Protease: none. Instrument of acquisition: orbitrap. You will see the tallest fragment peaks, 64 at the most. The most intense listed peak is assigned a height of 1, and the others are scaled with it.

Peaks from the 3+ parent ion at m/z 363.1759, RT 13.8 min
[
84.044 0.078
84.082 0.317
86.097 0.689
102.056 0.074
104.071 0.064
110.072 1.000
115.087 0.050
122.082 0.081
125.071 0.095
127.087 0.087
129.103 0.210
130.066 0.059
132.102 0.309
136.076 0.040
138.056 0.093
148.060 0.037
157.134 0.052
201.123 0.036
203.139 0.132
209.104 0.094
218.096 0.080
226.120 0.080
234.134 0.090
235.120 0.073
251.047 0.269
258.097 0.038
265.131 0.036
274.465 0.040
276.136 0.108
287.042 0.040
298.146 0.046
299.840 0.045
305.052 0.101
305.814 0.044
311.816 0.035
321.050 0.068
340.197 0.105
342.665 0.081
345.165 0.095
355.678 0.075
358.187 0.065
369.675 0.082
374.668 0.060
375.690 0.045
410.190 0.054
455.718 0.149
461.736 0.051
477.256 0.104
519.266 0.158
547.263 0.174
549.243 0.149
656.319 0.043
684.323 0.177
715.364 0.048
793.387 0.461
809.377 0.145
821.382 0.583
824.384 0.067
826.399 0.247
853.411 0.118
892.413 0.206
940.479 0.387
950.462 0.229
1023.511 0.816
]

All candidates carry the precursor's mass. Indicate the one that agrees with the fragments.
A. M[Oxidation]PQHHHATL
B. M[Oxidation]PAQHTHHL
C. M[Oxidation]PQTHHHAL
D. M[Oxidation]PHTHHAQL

Answer: C (M[Oxidation]PQTHHHAL). Matched fragment ions of the b and y series: 4 for A, 2 for B, 8 for C and 2 for D.

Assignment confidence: 99%
Peak annotations:
m/z 132.102: y1
m/z 203.139: y2
m/z 340.197: y3
m/z 477.256: y4
m/z 715.364: y6
m/z 358.187: y6++
m/z 940.479: y8
m/z 374.668: b6++
m/z 826.399: y7-NH3
m/z 461.736: y8-H2O++
m/z 547.263: b5-CH4SO
m/z 684.323: b6-CH4SO
m/z 821.382: b7-CH4SO
m/z 892.413: b8-CH4SO
m/z 345.165: a3
m/z 84.044: Imm-Q-NH3
m/z 86.097: Imm-L/I
m/z 110.072: Imm-H